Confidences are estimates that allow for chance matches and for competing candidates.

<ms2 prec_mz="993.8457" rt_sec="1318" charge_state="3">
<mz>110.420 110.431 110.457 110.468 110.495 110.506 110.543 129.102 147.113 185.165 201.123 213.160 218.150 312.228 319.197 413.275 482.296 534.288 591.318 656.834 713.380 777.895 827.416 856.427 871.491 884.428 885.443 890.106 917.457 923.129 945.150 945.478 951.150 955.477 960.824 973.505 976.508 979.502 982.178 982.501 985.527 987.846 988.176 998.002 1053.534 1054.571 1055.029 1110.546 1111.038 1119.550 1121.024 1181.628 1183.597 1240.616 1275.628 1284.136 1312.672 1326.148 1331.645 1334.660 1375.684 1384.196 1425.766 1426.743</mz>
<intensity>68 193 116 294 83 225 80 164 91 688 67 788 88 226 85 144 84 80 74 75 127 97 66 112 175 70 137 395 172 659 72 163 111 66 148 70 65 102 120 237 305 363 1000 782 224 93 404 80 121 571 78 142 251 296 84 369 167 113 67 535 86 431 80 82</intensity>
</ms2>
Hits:
* VIVTSNKENPQGSAEIMKAYRESQTAK | 0.99
Mods: none | Theoretical neutral mass: 2978.5131 Da | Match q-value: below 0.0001 | Order not fixed by the main ion series: P10-Q11, G12-A14, Y20-E22, S23-Q24
Ions assigned: 129.102: y1-H2O | 147.113: y1 | 185.165: a2 | 201.123: y2-NH3 | 213.160: b2 | 218.150: y2 | 312.228: b3 | 319.197: y3 | 413.275: b4 | 482.296: b5-H2O | 534.288: y5 | 591.318: y10 2+ | 656.834: y11 2+ | 713.380: b14 2+ | 777.895: b15 2+ | 871.491: b8 | 885.443: y16 2+ | 890.106: y24 3+ | 923.129: y25 3+ | 955.477: b18-NH3 2+ | 960.824: y26 3+ | 982.501: y8 | 985.527: b9 | 987.846: p-H2O 3+ | 988.176: p-NH3 3+ | 998.002: y18 2+ | 1053.534: y9 | 1055.029: y19 2+ | 1110.546: y20-H2O 2+ | 1111.038: y20-NH3 2+ | 1119.550: y20 2+ | 1181.628: y10 | 1183.597: y21 2+ | 1240.616: y22 2+ | 1275.628: y23-NH3 2+ | 1284.136: y23 2+ | 1312.672: y11 | 1326.148: y24-NH3 2+ | 1334.660: y24 2+ | 1375.684: y25-NH3 2+ | 1384.196: y25 2+ | 1425.766: y12

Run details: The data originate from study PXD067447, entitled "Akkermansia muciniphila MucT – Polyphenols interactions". The biological source of the sample is Akkermansia muciniphila ATCC BAA-835. Conditions of this sample: strain: MucT (ATCC BAA-835); material: cells; medium: basal medium; treatment: vehicle control; time: 21 h. Proteolysis: trypsin. These are HCD spectra acquired on Orbitrap Exploris 480.